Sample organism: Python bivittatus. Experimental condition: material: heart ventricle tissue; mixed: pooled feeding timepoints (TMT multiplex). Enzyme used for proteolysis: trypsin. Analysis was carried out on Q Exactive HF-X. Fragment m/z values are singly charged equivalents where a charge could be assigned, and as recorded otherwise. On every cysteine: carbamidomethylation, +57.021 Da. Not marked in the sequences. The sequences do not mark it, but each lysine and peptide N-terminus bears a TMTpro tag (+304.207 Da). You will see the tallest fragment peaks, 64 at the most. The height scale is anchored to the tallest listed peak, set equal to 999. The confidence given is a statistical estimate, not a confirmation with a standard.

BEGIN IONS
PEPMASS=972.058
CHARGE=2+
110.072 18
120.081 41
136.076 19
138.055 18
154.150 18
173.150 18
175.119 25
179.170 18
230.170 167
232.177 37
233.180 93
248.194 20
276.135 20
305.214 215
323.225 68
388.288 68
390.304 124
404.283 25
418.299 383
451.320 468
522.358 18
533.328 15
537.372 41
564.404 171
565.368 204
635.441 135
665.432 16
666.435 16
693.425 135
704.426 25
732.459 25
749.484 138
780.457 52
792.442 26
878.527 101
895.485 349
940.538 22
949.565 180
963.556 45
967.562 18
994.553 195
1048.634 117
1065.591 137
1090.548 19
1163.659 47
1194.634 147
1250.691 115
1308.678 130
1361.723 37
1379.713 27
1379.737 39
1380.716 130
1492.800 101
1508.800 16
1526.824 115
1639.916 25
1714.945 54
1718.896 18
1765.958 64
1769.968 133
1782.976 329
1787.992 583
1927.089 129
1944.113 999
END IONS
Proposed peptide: LFQSDVAENALK, confident
Modified residues: only the fixed ones
Theoretical neutral mass: 1942.1021 Da
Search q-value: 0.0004
Protein: Arginine-hydroxylase NDUFAF5, mitochondrial (NDUFAF5, A0A9F2N711)
Residues whose order the peaks leave open: none
Peaks accounted for: 451.32 is y1; 564.40 is y2; 635.44 is y3; 749.48 is y4; 878.53 is y5; 949.57 is y6; 1048.63 is y7; 1163.66 is y8; 1250.69 is y9; 418.30 is b1; 565.37 is b2; 693.43 is b3; 780.46 is b4; 895.49 is b5; 994.55 is b6; 1065.59 is b7; 1194.63 is b8; 1308.68 is b9; 1379.71 is b10; 1492.80 is b11; 732.46 is y4-NH3; 1508.80 is y11-NH3; 390.30 is a1; 537.37 is a2; 665.43 is a3; 276.14 is internal FQ; 120.08 is immonium F; 305.21 is cleaved tag